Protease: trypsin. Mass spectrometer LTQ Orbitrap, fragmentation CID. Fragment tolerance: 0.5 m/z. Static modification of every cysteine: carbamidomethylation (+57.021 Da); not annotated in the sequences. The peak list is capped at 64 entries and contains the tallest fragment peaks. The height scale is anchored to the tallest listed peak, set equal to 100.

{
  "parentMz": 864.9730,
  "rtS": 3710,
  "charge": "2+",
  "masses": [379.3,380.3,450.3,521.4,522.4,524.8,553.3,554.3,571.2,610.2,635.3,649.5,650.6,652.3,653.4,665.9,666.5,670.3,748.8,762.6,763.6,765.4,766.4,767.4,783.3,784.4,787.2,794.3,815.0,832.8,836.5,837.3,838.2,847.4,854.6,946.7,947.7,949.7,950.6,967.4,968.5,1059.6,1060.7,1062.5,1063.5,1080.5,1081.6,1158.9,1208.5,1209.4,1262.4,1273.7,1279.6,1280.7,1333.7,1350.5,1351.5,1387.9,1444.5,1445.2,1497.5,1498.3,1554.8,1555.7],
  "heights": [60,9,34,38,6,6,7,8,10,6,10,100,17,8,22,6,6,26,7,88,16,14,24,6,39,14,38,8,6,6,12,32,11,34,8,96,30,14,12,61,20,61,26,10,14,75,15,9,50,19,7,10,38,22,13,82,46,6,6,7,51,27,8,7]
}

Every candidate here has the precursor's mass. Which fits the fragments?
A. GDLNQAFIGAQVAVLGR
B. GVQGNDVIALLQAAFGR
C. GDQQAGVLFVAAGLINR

Which one? B, GVQGNDVIALLQAAFGR. Match counts for b and y ions: 3 for A, 24 for B and 3 for C.

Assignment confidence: 99%
Ions assigned: 379.3 = y_3, 380.3 = y_3 isotope, 450.3 = y_4, 521.4 = y_5, 522.4 = y_5 isotope, 553.3 = b_6-H2O, 554.3 = b_6-NH3, 571.2 = b_6, 649.5 = y_6, 650.6 = y_6 isotope, 652.3 = b_7-H2O, 653.4 = b_7-NH3, 670.3 = b_7, 762.6 = y_7, 763.6 = y_7 isotope, 765.4 = b_8-H2O, 766.4 = b_8-NH3, 767.4 = b_8-NH3 isotope, 783.3 = b_8, 784.4 = b_8 isotope, 787.2 = y_15 2+, 836.5 = b_9-H2O or y_16 2+, 854.6 = b_9, 946.7 = y_9, 947.7 = y_9 isotope, 949.7 = b_10-H2O, 967.4 = b_10, 968.5 = b_10 isotope, 1059.6 = y_10, 1060.7 = y_10 isotope, 1062.5 = b_11-H2O, 1063.5 = b_11-NH3, 1080.5 = b_11, 1081.6 = b_11 isotope, 1158.9 = y_11, 1208.5 = b_12, 1209.4 = b_12 isotope, 1273.7 = y_12, 1279.6 = b_13, 1280.7 = b_13 isotope, 1333.7 = b_14-NH3, 1350.5 = b_14, 1351.5 = b_14 isotope, 1387.9 = y_13, 1554.8 = b_16, 1555.7 = b_16 isotope